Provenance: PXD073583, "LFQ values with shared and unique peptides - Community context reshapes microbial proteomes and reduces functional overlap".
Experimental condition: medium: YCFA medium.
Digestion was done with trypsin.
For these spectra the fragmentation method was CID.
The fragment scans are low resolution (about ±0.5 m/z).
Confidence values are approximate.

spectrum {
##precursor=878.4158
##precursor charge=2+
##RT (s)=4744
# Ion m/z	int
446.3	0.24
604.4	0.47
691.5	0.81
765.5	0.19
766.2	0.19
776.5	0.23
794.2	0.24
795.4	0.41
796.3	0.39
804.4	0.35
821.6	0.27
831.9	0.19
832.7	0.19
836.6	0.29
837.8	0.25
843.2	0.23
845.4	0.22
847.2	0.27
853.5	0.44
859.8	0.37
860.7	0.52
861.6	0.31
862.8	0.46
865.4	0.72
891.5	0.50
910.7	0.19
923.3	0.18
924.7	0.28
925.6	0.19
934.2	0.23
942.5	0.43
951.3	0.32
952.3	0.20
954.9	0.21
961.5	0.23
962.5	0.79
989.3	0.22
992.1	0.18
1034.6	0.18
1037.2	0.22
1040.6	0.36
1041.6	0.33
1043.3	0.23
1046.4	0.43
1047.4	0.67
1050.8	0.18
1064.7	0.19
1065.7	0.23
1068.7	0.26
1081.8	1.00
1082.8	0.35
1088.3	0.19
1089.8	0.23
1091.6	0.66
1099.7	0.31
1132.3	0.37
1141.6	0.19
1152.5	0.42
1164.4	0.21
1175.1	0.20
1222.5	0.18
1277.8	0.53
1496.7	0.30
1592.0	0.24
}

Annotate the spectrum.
[(604.4, "y5"), (691.5, "y6"), (804.4, "y7"), (891.5, "y8"), (962.5, "y9"), (1091.6, "y10"), (1277.8, "y11"), (794.2, "b6"), (865.4, "b7"), (1152.5, "b10"), (1496.7, "b13"), (446.3, "y3 or y8++")]

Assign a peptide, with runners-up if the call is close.
DDTFWEASLSSAWLK
Chance of being right: 99%

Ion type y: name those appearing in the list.
y5, y6, y7, y8, y9, y10 and y11.

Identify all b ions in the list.
b6, b7, b10 and b13.

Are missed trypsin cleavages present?
None.